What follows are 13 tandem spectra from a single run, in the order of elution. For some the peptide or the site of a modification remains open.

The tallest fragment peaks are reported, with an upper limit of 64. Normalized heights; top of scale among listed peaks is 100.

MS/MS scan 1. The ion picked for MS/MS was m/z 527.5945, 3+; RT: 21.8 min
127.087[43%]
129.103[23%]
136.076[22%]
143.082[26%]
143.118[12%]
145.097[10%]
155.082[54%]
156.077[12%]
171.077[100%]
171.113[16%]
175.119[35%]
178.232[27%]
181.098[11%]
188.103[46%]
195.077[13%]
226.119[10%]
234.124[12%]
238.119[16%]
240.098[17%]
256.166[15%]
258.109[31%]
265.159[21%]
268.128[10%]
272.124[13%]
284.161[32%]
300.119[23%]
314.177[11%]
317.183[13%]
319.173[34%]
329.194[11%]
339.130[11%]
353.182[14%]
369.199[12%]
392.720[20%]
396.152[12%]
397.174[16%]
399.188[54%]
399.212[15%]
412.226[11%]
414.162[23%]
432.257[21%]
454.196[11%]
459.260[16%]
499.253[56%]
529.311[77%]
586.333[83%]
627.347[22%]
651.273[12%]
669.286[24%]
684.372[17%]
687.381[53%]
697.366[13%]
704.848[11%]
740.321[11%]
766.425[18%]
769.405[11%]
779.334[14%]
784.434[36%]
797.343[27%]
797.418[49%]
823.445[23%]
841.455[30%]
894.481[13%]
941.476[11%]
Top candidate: GPP(+15.99)GESGAAGPTGPIGSR, more likely than not
Annotated peaks:
127.087  a2
143.082  int(AA)
143.118  int(IG-CO)
155.082  b2
171.077  int(P(+15.99)G)
171.113  int(IG)
175.119  y1
226.119  int(AGP)
265.159  y5²⁺
268.128  b3
300.119  int(P(+15.99)GE)
319.173  y3
353.182  int(PTGP)
392.720  y8²⁺
397.174  int(PP(+15.99)GE)
412.226  y9-H2O²⁺
432.257  y4
454.196  b5
529.311  y5
586.333  y6
651.273  b8-H2O
669.286  b8
687.381  y7
704.848  y16-H2O²⁺
740.321  b9
766.425  y8-H2O
779.334  b10-H2O
784.434  y8
797.343  b10
823.445  y9-H2O
841.455  y9
894.481  y10-H2O

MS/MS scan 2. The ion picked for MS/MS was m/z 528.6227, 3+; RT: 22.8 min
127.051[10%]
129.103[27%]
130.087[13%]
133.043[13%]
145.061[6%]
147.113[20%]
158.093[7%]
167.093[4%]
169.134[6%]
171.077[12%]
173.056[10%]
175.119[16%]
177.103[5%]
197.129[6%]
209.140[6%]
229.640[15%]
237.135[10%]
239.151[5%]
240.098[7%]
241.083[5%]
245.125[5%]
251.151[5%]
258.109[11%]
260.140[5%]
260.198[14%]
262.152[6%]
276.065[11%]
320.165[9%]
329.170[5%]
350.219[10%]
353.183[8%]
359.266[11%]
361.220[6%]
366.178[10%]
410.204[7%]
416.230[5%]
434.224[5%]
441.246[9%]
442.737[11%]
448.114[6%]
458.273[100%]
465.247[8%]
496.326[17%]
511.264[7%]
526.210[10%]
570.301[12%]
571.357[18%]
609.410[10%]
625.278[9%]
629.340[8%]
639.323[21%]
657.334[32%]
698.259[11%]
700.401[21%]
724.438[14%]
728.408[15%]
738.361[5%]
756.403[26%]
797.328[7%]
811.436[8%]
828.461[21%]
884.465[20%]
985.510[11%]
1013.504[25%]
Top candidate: SKNKLEVTVESH(+57.02)R, less likely; else SKNKLEVTVE(+57.02)SHR, less likely
The site of the modification is ambiguous.
Annotated peaks under the best match:
158.093  y1-NH3
175.119  y1
229.640  b4²⁺
434.224  y7-NH3²⁺
441.246  b4-NH3
442.737  y7²⁺
458.273  b4
571.357  b5
700.401  b6
884.465  y7
1013.504  y8

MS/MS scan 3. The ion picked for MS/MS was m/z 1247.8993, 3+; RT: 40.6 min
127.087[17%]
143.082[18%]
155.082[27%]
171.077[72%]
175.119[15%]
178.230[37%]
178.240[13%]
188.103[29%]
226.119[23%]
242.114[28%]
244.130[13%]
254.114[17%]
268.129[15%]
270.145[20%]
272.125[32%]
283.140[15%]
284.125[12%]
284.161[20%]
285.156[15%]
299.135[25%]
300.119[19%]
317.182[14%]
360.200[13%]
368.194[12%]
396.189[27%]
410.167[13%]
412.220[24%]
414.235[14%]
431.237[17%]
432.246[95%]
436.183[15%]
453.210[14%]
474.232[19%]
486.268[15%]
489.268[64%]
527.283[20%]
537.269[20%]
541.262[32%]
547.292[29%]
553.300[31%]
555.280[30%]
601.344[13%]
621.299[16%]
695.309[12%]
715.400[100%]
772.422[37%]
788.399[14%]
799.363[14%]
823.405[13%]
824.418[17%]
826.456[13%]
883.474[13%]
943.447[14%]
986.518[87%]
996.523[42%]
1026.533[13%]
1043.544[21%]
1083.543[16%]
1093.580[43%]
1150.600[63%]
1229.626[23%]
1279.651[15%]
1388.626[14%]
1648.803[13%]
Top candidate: AGEP(+15.99)GLQGP(+15.99)AGP(+15.99)P(+15.99)GEKGEP(+15.99)GDDGPSGAEGPP(+15.99)GPQGLAGQR, less likely; else AGEP(+15.99)GLQGPAGP(+15.99)P(+15.99)GEKGEP(+15.99)GDDGP(+15.99)SGAEGPP(+15.99)GPQGLAGQR, less likely; else AGEP(+15.99)GLQGP(+15.99)AGPP(+15.99)GEKGEP(+15.99)GDDGP(+15.99)SGAEGPP(+15.99)GPQGLAGQR, less likely
The site of the modification is ambiguous.
Annotated peaks under the best match:
175.119  y1
242.114  int(GP(+15.99)A)
268.129  int(GPP(+15.99))
283.140  int(GPQ)
284.125  int(GP(+15.99)P(+15.99))
284.161  int(P(+15.99)GL)
299.135  int(QGP(+15.99))
300.119  int(GEP(+15.99))
360.200  y3
396.189  int(P(+15.99)GPQ)
410.167  b5-H2O
412.220  int(P(+15.99)GLQ)
431.237  y4
453.210  int(P(+15.99)GPQG)
541.262  b6
547.292  y11²⁺
601.344  y6
826.456  y8
883.474  y9
996.523  y10
1093.580  y11
1150.600  y12
1279.651  y13
1648.803  y18

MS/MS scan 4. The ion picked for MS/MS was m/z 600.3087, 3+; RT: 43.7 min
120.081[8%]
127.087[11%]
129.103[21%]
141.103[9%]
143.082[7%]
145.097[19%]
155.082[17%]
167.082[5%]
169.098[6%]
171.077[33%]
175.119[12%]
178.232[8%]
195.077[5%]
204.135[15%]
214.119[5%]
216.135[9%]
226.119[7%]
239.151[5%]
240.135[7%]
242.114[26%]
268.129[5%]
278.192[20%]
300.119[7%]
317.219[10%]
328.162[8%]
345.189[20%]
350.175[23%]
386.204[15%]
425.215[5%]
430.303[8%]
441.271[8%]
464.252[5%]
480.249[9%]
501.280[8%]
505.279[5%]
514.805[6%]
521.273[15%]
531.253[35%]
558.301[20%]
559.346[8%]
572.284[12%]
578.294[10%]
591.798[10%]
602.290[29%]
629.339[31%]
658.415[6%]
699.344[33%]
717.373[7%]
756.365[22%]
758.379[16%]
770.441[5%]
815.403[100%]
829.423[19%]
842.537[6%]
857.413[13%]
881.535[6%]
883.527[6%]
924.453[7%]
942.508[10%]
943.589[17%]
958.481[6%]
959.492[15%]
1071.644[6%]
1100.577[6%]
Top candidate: GPP(+15.99)GPVGPPGLTGPAGEP(+15.99)GR, more likely than not
Annotated peaks:
127.087  a2
155.082  b2
175.119  y1
226.119  int(GPA)
240.135  a3
268.129  b3
300.119  int(GEP(+15.99))
328.162  y3-NH3
345.189  y3
350.175  y7²⁺
464.252  int(PP(+15.99)GPV)
505.279  int(PVGPPG)
521.273  b6
531.253  y5
578.294  b7
602.290  y6
699.344  y7
756.365  y8
829.423  b10
857.413  y9
942.508  b11
1100.577  b13

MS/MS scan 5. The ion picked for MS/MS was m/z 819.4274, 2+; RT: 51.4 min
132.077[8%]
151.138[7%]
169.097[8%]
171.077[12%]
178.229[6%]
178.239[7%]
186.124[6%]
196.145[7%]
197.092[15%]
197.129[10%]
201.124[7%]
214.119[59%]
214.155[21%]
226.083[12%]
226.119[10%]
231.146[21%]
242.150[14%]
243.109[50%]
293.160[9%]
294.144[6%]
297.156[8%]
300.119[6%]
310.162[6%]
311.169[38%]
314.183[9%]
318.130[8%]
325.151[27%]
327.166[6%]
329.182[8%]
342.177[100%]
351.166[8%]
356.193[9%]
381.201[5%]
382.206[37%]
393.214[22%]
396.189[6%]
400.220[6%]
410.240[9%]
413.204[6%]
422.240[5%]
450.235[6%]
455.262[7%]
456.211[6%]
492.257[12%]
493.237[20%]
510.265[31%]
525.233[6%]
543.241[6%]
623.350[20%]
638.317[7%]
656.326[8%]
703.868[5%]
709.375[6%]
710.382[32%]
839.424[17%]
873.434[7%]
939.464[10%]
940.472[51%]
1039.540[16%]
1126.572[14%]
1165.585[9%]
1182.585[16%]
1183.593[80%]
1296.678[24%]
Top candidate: VNQIGSVTESLQAC(+57.02)K(+4.03), highly likely; else VNQIGSVTESIQAC(+57.02)K(+4.03), less likely
The sequence fits with Ile and with Leu.
Molecular formula: C67H112[2H]4N20O25S
Error: +0.6 ppm
Cleavages seen: 13 of 14
Annotated peaks under the best match:
151.138  y1
186.124  a2
197.092  b2-NH3
201.124  int(VT)
214.119  b2
214.155  int(QI-CO)
242.150  int(QI)
243.109  int(NQ)
293.160  y2-H2O
294.144  y2-NH3
300.119  int(TES-H2O)
311.169  y2
314.183  a3
318.130  int(TES)
325.151  b3-NH3
329.182  int(SLQ)
342.177  b3
356.193  int(NQI)
382.206  y3
400.220  int(SLQA)
455.262  b4
492.257  y4-H2O
493.237  y4-NH3
510.265  y4
623.350  y5
703.868  y13-H2O²⁺
710.382  y6
839.424  y7
940.472  y8
1039.540  y9
1126.572  y10
1165.585  y11-H2O
1183.593  y11
1296.678  y12

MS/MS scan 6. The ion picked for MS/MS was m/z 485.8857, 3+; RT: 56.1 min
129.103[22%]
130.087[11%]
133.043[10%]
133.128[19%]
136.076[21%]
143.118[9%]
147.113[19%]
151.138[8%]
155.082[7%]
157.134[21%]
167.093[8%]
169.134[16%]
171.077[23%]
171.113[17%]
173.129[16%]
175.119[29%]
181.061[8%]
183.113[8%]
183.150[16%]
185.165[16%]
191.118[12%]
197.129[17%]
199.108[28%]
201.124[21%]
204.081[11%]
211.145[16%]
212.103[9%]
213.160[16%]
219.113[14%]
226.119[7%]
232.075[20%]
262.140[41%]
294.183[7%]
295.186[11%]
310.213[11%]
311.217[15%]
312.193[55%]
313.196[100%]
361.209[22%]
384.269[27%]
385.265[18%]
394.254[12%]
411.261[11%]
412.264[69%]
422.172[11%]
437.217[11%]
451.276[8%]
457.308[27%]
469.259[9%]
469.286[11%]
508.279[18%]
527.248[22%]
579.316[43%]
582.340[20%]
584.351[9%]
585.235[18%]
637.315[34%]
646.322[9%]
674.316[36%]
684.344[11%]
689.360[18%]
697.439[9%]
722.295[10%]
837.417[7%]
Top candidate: (+57.02)-LGMFDLHYC(+57.02)DK, less likely; else LGMFD(+57.02)LHYC(+57.02)DK, less likely
The site of the modification is ambiguous.
Annotated peaks under the best match:
129.103  y1-H2O
130.087  y1-NH3
133.043  immonium C(cam)
136.076  immonium Y
143.118  a1
147.113  y1
171.113  b1
262.140  y2
422.172  y3
585.235  y4
722.295  y5

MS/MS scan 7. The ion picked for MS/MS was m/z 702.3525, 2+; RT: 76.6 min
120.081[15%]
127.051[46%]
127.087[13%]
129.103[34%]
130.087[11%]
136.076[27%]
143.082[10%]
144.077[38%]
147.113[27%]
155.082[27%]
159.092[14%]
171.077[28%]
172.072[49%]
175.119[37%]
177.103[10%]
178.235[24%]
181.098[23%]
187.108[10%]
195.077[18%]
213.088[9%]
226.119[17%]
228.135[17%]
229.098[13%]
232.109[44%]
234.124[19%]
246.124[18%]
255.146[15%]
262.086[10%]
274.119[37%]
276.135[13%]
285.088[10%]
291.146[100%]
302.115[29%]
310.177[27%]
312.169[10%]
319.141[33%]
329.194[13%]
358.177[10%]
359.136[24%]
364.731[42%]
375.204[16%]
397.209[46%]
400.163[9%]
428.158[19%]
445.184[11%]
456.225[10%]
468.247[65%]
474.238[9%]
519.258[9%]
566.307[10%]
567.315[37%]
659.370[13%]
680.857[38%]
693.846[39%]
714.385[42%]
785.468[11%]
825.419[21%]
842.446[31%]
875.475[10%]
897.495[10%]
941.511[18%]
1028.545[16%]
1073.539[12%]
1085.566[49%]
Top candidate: (+57.02)-NFGSVQFVASYK, about even
Annotated peaks:
120.081  immonium F
129.103  y1-H2O
130.087  y1-NH3
136.076  immonium Y
144.077  a1
147.113  y1
172.072  b1
187.108  int(SV)
228.135  int(VQ)
276.135  int(QF)
291.146  a2
302.115  b2-NH3
310.177  y2
319.141  b2
359.136  b3-NH3
375.204  int(VQF)
397.209  y3
445.184  b4-H2O
468.247  y4
567.315  y5
693.846  parent-NH3²⁺
714.385  y6
825.419  y7-NH3
842.446  y7
941.511  y8
1028.545  y9
1085.566  y10

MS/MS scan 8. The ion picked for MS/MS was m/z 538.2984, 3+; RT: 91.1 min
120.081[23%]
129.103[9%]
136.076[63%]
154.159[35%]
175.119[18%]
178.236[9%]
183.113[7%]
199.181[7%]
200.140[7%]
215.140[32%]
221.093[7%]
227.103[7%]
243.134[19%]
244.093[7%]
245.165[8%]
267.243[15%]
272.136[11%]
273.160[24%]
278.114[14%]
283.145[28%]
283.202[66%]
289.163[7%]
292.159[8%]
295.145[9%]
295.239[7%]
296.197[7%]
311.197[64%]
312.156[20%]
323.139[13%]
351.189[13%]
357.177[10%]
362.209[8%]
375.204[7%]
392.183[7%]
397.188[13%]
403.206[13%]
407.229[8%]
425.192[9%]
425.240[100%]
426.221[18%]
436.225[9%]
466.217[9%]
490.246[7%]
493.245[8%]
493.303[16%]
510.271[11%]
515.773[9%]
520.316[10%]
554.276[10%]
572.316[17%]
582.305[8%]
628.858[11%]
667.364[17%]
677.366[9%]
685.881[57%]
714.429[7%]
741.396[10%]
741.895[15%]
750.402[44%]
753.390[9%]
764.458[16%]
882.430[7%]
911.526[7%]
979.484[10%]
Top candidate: LENLLLLDLQHNR + a sodium ion in place of a proton (+21.982 Da) (site open), highly likely
Protein's organism: Homo sapiens
Annotated peaks:
175.119  y1
215.140  a2
243.134  b2
272.136  y2-NH3
289.163  y2
357.177  b3
426.221  y3
515.773  y8²⁺
554.276  y4
572.316  y9²⁺
628.858  y10²⁺
667.364  y5
677.366  y11-NH3²⁺
685.881  y11²⁺
741.396  y12-H2O²⁺
741.895  y12-NH3²⁺
750.402  y12²⁺

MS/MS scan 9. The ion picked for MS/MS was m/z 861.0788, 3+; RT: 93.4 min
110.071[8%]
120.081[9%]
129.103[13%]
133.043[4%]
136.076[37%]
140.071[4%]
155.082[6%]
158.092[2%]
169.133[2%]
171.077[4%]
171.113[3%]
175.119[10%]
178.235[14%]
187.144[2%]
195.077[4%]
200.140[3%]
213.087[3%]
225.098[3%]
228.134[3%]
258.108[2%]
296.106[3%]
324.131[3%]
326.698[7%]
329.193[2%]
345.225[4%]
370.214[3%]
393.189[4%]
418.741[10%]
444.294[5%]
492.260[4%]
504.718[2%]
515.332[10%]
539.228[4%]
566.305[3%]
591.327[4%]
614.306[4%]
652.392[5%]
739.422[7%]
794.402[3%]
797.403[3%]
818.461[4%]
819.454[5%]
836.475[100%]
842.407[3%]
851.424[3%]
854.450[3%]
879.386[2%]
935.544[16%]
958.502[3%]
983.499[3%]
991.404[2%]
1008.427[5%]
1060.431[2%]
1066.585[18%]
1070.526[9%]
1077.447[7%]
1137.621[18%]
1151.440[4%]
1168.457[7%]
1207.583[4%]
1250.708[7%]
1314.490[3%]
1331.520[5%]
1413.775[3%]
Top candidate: (+43.01)-KSVDDYQEC(+57.02)YLAMVPSHAVVAR, more likely than not
Annotated peaks:
110.071  immonium H
133.043  immonium C(cam)
136.076  immonium Y
158.092  y1-NH3
171.113  int(AV)
175.119  y1
225.098  int(SH)
258.108  int(QE)
326.698  y6²⁺
345.225  y3
370.214  y7²⁺
393.189  int(PSHA)
418.741  y8²⁺
444.294  y4
492.260  int(PSHAV)
504.718  b8²⁺
515.332  y5
591.327  int(PSHAVV)
652.392  y6
739.422  y7
818.461  y8-H2O
819.454  y8-NH3
836.475  y8
879.386  b7
935.544  y9
991.404  b8-NH3
1008.427  b8
1066.585  y10
1137.621  y11
1151.440  b9-NH3
1168.457  b9
1250.708  y12
1314.490  b10-NH3
1331.520  b10
1413.775  y13

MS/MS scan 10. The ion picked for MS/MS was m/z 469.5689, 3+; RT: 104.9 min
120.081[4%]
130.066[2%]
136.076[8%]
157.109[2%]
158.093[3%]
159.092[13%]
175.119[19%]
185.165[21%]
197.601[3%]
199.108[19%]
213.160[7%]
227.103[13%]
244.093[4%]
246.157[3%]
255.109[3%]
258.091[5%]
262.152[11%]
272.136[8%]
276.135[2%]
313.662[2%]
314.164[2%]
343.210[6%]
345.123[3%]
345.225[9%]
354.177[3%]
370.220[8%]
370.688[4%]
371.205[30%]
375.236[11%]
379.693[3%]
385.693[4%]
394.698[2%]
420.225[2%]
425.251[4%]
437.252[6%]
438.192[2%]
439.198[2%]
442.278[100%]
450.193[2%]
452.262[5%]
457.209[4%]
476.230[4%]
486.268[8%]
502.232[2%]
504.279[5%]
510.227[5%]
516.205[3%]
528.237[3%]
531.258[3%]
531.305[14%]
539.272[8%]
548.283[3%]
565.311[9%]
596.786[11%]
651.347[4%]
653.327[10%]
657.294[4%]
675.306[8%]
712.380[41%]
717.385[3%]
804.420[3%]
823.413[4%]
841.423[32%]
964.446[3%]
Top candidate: VLDQYIFELSR, carrying an aluminium ion in place of three protons (+23.958 Da) at an undetermined site, highly likely
Protein's organism: Bos taurus
Annotated peaks:
120.081  immonium F
136.076  immonium Y
157.109  y1-H2O
158.093  y1-NH3
175.119  y1
185.165  a2
213.160  b2
262.152  y2
375.236  y3
385.693  y6-H2O²⁺
394.698  y6²⁺
476.230  y7²⁺
510.227  y4-H2O
528.237  y4
531.258  y8-H2O²⁺
657.294  y5-H2O
675.306  y5

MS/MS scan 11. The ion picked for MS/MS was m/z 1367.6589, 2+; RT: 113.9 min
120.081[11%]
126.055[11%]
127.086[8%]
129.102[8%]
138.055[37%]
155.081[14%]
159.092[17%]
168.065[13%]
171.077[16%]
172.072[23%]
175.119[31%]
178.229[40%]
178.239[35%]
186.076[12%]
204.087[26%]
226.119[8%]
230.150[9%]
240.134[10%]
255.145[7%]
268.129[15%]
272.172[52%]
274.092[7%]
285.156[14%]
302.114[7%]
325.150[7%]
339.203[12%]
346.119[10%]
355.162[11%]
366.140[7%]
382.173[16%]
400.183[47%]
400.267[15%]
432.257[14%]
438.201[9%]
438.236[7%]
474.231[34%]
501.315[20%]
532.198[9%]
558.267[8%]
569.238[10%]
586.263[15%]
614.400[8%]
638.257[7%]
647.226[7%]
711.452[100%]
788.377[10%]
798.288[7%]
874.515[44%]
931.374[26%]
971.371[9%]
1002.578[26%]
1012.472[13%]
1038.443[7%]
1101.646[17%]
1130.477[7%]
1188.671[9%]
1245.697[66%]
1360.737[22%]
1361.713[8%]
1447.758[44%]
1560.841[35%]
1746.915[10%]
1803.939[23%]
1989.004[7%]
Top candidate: (+57.02)-GGLDWC(+57.02)NAGWLSDGSVQYPITKPR, more likely than not
Annotated peaks:
159.092  immonium W
172.072  b2
175.119  y1
230.150  int(TK)
255.145  y2-NH3
272.172  y2
285.156  b3
302.114  int(DW)
346.119  int(C(+57.02)NA)
382.173  b4-H2O
400.183  b4
400.267  y3
501.315  y4
532.198  int(WC(+57.02)NA)
558.267  a5
586.263  b5
614.400  y5
711.452  y6
874.515  y7
931.374  b8
971.371  b9-NH3
1002.578  y8
1101.646  y9
1188.671  y10
1245.697  y11
1447.758  y13
1560.841  y14
1746.915  y15
1803.939  y16
1989.004  y18

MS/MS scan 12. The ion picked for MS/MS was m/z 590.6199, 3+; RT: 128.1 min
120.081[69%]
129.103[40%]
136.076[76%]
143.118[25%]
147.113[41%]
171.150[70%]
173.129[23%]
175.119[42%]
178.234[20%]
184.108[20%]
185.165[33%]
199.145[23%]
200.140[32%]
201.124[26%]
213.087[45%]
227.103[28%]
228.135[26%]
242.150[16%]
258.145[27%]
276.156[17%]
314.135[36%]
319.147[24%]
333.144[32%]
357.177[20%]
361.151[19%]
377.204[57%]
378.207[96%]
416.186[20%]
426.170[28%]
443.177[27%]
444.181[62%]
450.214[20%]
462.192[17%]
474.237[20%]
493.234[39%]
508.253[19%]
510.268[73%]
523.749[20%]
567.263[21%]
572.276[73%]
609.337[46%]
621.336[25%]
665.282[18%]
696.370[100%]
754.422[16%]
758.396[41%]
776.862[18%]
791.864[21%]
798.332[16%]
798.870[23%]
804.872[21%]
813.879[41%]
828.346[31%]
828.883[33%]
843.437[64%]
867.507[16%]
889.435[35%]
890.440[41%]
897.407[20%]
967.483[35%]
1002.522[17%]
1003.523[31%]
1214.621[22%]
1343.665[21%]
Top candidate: ISLSPEYVFSVSTFR + a calcium ion in place of two protons (+37.947 Da) (site open), highly likely
Protein's organism: Homo sapiens
Annotated peaks:
120.081  immonium F
136.076  immonium Y
173.129  a2
175.119  y1
201.124  b2
510.268  y4
609.337  y5
665.282  b6
696.370  y6
776.862  y13-NH3²⁺
828.346  b7
828.883  y14²⁺
843.437  y7

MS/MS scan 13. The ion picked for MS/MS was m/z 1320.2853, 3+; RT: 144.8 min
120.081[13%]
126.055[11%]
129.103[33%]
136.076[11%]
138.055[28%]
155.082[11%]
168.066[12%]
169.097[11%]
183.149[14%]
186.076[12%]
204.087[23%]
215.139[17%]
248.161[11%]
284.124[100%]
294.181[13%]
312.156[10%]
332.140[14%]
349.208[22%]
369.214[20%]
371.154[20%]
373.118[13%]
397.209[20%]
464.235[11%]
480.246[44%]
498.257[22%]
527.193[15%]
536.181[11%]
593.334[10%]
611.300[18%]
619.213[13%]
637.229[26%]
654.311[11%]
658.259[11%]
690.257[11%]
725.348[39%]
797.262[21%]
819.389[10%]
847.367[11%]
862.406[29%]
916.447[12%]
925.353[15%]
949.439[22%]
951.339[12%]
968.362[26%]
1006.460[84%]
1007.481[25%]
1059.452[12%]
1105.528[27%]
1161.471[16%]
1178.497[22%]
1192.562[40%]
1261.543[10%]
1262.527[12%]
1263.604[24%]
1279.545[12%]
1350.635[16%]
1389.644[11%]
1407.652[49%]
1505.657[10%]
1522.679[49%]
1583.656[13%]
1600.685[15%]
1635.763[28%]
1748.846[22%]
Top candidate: (+43.01)-KC(+57.02)PDYTC(+57.02)PITFSSPADITILLDGSASVGSHNFDTTK, highly likely
Molecular formula: C171H264N44O60S2
Error: -1.5 ppm
Cleavages seen: 21 of 35
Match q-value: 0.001
Protein's organism: Homo sapiens
Annotated peaks:
120.081  immonium F
129.103  y1-H2O
136.076  immonium Y
169.097  int(PA)
215.139  int(IT)
248.161  y2
284.124  int(PAD)
332.140  b2
349.208  y3
371.154  int(SPAD)
373.118  int(C(+57.02)PD)
397.209  int(PADI)
464.235  y4
498.257  int(PADIT)
527.193  b4-NH3
536.181  int(C(+57.02)PDY)
611.300  y5
637.229  int(PDYTC(+57.02))
690.257  b5-NH3
725.348  y6
862.406  y7
949.439  y8
951.339  b7-NH3
968.362  b7
1006.460  y9
1105.528  y10
1161.471  b9-NH3
1178.497  b9
1192.562  y11
1261.543  b10-H2O
1262.527  b10-NH3
1263.604  y12
1279.545  b10
1350.635  y13
1389.644  y14-H2O
1407.652  y14
1505.657  y15-NH3
1522.679  y15
1583.656  b13-NH3
1600.685  b13
1635.763  y16
1748.846  y17

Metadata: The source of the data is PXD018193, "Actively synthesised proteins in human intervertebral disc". The analysed material came from Homo sapiens. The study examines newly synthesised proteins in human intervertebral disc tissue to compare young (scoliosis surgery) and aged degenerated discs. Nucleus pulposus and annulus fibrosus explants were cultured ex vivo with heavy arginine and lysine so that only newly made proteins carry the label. Enzyme: trypsin. Fragmentation was carried out by HCD, with Orbitrap Fusion Lumos as the instrument.